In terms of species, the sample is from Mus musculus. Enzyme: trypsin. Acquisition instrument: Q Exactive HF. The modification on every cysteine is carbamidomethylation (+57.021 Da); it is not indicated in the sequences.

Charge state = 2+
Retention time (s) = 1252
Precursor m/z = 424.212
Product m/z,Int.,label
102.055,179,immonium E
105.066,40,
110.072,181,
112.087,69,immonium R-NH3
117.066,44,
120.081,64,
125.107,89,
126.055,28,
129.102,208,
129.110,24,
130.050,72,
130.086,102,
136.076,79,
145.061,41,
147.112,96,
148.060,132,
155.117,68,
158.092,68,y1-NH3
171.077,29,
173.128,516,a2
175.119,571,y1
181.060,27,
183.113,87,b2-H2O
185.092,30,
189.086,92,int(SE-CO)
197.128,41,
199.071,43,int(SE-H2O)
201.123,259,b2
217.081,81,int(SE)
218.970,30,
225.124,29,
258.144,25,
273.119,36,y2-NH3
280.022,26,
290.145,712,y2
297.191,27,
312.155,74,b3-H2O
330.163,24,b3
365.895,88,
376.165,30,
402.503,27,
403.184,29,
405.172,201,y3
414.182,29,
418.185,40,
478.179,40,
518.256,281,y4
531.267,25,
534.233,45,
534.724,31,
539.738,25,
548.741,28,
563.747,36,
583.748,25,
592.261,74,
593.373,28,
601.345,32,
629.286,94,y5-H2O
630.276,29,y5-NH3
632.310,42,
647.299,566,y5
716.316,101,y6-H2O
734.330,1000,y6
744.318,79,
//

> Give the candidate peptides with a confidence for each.
LSELDDR
Probability: 95%

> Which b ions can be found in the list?
b2 and b3.

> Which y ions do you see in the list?
y1, y2, y3, y4, y5 and y6.

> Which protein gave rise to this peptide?
Vesicle-associated membrane protein 1 (Vamp1, Q62442), residues 62 to 68; number of other genes with the same peptide: 3.